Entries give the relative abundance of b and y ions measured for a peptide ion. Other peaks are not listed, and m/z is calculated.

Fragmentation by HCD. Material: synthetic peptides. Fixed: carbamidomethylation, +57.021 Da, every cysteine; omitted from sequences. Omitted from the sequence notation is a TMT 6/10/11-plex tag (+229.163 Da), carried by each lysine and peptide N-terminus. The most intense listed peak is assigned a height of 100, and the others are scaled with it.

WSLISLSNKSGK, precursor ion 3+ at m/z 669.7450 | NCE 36
376.2757 19 y1
416.2495 68 b1
433.2972 30 y2
439.2972 21 y4^2
496.3187 26 y5^2
503.2816 48 b2
520.3292 54 y3
539.8347 39 y6^2
596.3767 24 y7^2
616.3656 63 b3
639.8927 71 y8^2
696.4348 52 y9^2
729.4497 49 b4
744.4529 24 b9^2
752.9768 33 y10^2
787.9689 19 b10^2
796.4928 100 y11^2
816.4817 33 b5
877.5871 8 y4
929.5658 10 b6
991.6301 9 y5
1016.5978 8 b7
1078.6621 23 y6
1130.6407 5 b8
1191.7461 8 y7
1278.7782 24 y8
1391.8622 6 y9
1504.9463 1 y10
1591.9783 2 y11

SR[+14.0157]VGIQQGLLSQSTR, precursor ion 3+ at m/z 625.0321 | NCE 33
175.1190 65 y1
244.1631 6 b2^2
276.1666 11 y2
322.2081 5 b4^2
363.1987 14 y3
378.7501 9 b5^2
442.7794 42 b6^2
491.2572 18 y4
506.8087 48 b7^2
535.3194 62 b8^2
559.3016 8 y10^2
578.2892 99 y5
591.8615 100 b9^2
648.4035 73 b10^2
691.3734 83 y6
691.9195 31 b11^2
755.9488 24 b12^2
799.4648 20 b13^2
861.4789 77 y8
989.5374 29 y9
1117.5961 10 y10

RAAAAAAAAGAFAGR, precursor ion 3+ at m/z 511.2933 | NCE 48
175.1190 100 y1
193.6393 21 b1^2
225.6266 2 y4^2
232.1404 15 y2
264.6764 11 b3^2
300.1950 32 b4^2
303.1775 28 y3
335.7135 58 b5^2
371.2321 67 b6^2
386.2713 18 b1
406.7506 52 b7^2
442.2692 34 b8^2
450.2459 23 y4
457.3084 3 b2
477.7878 9 b9^2
506.2985 13 b10^2
521.2831 11 y5
528.3455 11 b3
578.3045 30 y6
599.3827 22 b4
649.3416 24 y7
670.4198 29 b5
720.3787 8 y8
741.4569 20 b6
791.4158 4 y9
812.4940 6 b7
862.4530 2 y10

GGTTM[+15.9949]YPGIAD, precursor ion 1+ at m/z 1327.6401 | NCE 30
287.1917 7 b1
344.2131 7 b2
445.2608 20 b3
472.2402 36 y5
546.3085 56 b4
635.3035 11 y6
693.3439 89 b5
856.4072 100 b6
1010.4814 20 b8
1123.5656 29 b9
1194.6027 20 b10

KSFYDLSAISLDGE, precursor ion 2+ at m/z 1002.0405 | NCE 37
148.0604 9 y1
205.0819 7 y2
320.1089 10 y3
433.1929 1 y4
520.2249 1 y5
587.4281 12 b1
650.3711 100 b7^2
674.4601 4 b2
685.8896 52 b8^2
742.4317 7 b9^2
785.9477 4 b10^2
821.5286 3 b3
984.5919 3 b4
1099.6188 16 b5
1212.7029 4 b6
1299.7349 6 b7
1370.7720 4 b8

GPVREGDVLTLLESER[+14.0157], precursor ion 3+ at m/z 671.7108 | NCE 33
189.1346 26 y1
287.1917 3 b1
320.2106 5 b4^2
405.2092 13 y3
470.7561 100 b7^2
483.3128 3 b3
520.2903 8 b8^2
534.2518 9 y4
576.8323 8 b9^2
627.3562 13 b10^2
647.3359 16 y5
683.8983 15 b11^2
740.4402 7 b12^2
760.4199 7 y6
804.9615 11 b13^2
848.4776 2 b14^2
861.4677 10 y7
912.9988 8 b15^2
974.5517 6 y8
1073.6201 21 y9

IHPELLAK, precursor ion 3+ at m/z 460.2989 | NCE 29
240.6602 4 b2^2
280.7021 2 y3^2
289.1866 4 b3^2
343.2543 16 b1
353.7079 100 b4^2
376.2757 22 y1
410.2499 56 b5^2
447.3128 65 y2
450.2918 15 y6^2
466.7920 8 b6^2
480.3132 59 b2
502.3105 1 b7^2
560.3969 32 y3
673.4810 19 y4
706.4086 4 b4
802.5236 3 y5
819.4926 2 b5

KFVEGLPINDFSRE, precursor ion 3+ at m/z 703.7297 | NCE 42
148.0604 3 y1
294.2177 39 b1^2
304.1616 6 y2
367.7519 56 b2^2
391.1936 11 y3
417.2861 35 b3^2
481.8074 64 b4^2
510.3181 100 b5^2
538.2620 63 y4
566.8602 39 b6^2
587.4281 17 b1
615.3865 4 b7^2
653.2889 6 y5
671.9286 3 b8^2
734.4965 8 b2
767.3318 19 y6
786.4635 3 b10^2
833.5649 5 b3
880.4159 10 y7
962.6075 7 b4
977.4687 26 y8
1019.6290 13 b5
1090.5527 2 y9
1132.7130 6 b6
1147.5742 8 y10
1276.6168 3 y11
1375.6852 1 y12

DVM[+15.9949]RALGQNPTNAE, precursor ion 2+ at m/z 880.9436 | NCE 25
333.1405 5 y3
345.1971 26 b1
444.2656 7 b2
531.2409 37 y5
558.8053 6 b8^2
591.3010 2 b3
615.8267 20 b9^2
645.2839 13 y6
664.3531 3 b10^2
714.8770 24 b11^2
747.4021 4 b4
771.8984 62 b12^2
807.4170 100 b13^2
818.4392 4 b5
830.3639 12 y8
931.5233 14 b6
943.4479 4 y9
1116.6033 10 b8
1230.6462 12 b9
1416.6899 5 y13